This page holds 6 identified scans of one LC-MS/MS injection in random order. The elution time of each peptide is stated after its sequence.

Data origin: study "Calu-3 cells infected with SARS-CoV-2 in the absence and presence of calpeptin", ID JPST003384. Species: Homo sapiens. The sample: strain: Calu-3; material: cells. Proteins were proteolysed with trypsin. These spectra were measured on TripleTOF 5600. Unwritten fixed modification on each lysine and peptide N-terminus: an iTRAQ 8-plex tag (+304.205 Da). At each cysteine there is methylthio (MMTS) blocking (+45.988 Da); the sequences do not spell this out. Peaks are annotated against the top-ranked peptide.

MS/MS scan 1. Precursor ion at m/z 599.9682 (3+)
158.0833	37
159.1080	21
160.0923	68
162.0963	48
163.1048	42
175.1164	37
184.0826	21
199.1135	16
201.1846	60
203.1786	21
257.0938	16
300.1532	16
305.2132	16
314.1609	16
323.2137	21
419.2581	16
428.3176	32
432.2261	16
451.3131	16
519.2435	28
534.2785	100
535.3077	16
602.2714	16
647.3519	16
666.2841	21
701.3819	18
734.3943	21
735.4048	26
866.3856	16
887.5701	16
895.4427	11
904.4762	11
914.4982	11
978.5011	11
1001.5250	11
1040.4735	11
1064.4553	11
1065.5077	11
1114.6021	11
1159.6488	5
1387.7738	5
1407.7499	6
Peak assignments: {"y(1)": 175.1164, "int(PTT)": 300.1532, "whole tag": 305.2132, "b(1)": 419.2581, "y(4)": 432.2261, "y(5)": 519.2435, "b(2)": 534.2785, "b(3)": 647.3519, "y(6)": 666.2841, "b(4)": 734.3943, "y(8)": 866.3856, "b(6)-H2O": 914.4982, "b(8)-H2O": 1114.6021}
Sequence: NDLSPTTVM(+15.99)SEGAR (prob. 0.99)
RT: 34.0 min

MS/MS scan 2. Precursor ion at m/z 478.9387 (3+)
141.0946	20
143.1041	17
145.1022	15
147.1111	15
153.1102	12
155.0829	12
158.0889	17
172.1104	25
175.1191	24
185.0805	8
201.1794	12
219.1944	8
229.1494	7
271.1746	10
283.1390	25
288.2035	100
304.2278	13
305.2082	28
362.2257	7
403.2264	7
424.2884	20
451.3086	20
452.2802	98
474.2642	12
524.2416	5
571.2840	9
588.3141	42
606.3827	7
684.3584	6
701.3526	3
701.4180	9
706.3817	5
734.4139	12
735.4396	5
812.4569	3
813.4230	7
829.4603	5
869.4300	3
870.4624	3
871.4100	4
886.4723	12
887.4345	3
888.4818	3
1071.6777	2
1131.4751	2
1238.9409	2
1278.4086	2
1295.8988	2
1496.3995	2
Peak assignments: {"int(PG)": 155.0829, "y(1)": 175.1191, "y(2)-NH3": 271.1746, "int(PGQ)": 283.1390, "y(2)": 288.2035, "y(3)": 403.2264, "a(1)": 424.2884, "b(1)": 452.2802, "y(4)": 474.2642, "y(5)-NH3": 571.2840, "y(5)": 588.3141, "y(6)-NH3": 684.3584, "b(4)": 734.4139, "y(7)": 829.4603, "y(8)": 886.4723}
Sequence: FPGQLNADLR (prob. 0.99)
RT: 45.6 min

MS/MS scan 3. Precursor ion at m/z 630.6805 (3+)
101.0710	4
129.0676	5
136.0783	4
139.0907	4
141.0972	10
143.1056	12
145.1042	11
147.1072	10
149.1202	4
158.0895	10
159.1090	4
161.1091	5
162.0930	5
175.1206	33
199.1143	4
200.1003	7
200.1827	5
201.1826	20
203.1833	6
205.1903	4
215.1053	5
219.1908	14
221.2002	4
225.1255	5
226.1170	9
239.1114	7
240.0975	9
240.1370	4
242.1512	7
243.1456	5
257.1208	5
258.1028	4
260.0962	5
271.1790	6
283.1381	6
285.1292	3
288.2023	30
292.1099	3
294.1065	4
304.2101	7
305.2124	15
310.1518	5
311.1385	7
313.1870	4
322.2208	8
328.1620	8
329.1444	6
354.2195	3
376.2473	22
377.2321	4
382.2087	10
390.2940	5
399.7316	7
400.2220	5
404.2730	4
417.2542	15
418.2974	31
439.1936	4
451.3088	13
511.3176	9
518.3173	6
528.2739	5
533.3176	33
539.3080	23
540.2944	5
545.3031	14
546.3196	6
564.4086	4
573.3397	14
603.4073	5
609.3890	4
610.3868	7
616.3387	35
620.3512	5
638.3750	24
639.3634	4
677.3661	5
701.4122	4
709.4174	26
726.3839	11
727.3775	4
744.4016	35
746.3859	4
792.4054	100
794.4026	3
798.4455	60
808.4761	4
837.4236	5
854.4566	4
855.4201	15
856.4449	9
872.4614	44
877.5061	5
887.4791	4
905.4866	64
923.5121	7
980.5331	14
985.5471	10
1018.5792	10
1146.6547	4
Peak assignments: {"immonium Q": 101.0710, "y(1)-NH3": 158.0895, "y(1)": 175.1206, "int(LQ)": 242.1512, "y(2)-NH3": 271.1790, "y(2)": 288.2023, "whole tag": 305.2124, "int(QQA)": 328.1620, "int(AQE)": 329.1444, "a(1)": 390.2940, "y(3)-NH3": 400.2220, "b(1)": 418.2974, "y(4)-NH3": 528.2739, "b(2)": 533.3176, "y(4)": 545.3031, "y(5)": 616.3387, "b(3)": 620.3512, "b(4)": 677.3661, "y(6)-H2O": 726.3839, "y(6)-NH3": 727.3775, "y(6)": 744.4016, "b(5)": 792.4054, "y(7)-H2O": 854.4566, "y(7)-NH3": 855.4201, "y(7)": 872.4614, "b(6)-H2O": 887.4791, "b(6)": 905.4866, "y(8)": 985.5471, "b(7)": 1018.5792}
Sequence: LDSGDLLQQAQEIR (prob. 0.99)
RT: 51.9 min

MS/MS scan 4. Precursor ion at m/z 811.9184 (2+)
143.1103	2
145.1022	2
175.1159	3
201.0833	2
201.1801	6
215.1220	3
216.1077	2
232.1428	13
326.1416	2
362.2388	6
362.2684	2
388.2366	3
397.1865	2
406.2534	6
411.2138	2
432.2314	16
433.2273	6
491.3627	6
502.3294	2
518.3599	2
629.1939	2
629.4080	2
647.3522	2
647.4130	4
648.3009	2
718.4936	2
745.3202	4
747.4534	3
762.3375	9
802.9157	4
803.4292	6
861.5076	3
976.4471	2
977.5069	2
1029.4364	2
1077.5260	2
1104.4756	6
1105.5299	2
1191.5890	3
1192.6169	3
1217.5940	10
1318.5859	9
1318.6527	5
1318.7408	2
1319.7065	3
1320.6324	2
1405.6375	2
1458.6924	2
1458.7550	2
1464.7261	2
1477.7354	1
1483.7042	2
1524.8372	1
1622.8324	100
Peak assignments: {"y(1)": 175.1159, "y(2)": 232.1428, "b(1)": 406.2534, "y(4)": 432.2314, "a(2)": 491.3627, "b(3)-H2O": 629.4080, "b(3)": 647.4130, "y(6)": 648.3009, "y(7)-NH3": 745.3202, "y(7)": 762.3375, "prec-H2O^2+": 802.9157, "b(5)": 861.5076, "y(9)": 976.4471, "y(10)": 1104.4756, "y(11)": 1217.5940}
Sequence: TIQVDNTDAEGR (prob. 0.99)
RT: 31.6 min

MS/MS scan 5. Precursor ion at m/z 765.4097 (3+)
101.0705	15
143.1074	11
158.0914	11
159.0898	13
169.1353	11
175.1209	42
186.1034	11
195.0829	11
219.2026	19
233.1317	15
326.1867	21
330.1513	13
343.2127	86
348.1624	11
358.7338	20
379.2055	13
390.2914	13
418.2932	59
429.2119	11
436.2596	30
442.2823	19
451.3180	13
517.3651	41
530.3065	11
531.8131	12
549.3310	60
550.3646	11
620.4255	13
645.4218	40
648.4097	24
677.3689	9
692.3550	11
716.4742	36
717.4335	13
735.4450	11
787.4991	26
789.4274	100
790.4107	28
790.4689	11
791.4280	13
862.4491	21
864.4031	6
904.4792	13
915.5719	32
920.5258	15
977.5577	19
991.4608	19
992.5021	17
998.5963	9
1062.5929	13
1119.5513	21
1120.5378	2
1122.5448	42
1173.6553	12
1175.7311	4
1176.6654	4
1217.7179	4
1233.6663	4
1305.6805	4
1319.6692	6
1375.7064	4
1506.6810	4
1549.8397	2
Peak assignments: {"immonium Q": 101.0705, "y(1)-NH3": 158.0914, "y(1)": 175.1209, "y(3)-NH3": 326.1867, "y(3)": 343.2127, "b(1)": 418.2932, "y(4)": 442.2823, "b(2)": 517.3651, "b(3)": 645.4218, "b(4)": 716.4742, "b(5)": 787.4991, "y(7)": 789.4274, "b(6)": 915.5719, "b(7)-CH4SO": 998.5963, "b(7)": 1062.5929, "y(10)": 1119.5513}
Sequence: LVQAAQM(+15.99)LQSDPYSVPAR (prob. 0.99)
RT: 54.0 min

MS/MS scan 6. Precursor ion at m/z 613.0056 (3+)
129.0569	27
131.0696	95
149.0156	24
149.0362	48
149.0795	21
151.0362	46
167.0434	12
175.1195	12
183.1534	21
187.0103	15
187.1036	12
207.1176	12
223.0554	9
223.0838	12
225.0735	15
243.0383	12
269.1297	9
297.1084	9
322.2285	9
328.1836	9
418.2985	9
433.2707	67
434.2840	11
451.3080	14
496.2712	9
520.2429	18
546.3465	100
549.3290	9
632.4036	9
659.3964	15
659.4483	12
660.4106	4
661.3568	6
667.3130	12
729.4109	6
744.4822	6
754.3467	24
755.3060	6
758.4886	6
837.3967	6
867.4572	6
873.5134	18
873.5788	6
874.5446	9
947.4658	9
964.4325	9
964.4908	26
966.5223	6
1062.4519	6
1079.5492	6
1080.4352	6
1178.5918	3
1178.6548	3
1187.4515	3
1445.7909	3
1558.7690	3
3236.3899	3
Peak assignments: {"y(1)": 175.1195, "b(1)": 433.2707, "y(4)": 520.2429, "b(2)": 546.3465, "b(3)": 659.4483, "y(5)": 667.3130, "y(6)": 754.3467, "y(8)-NH3": 947.4658, "y(8)": 964.4908, "y(10)": 1178.5918}
Sequence: QIIVDPLSFSEER (prob. 0.99)
RT: 55.3 min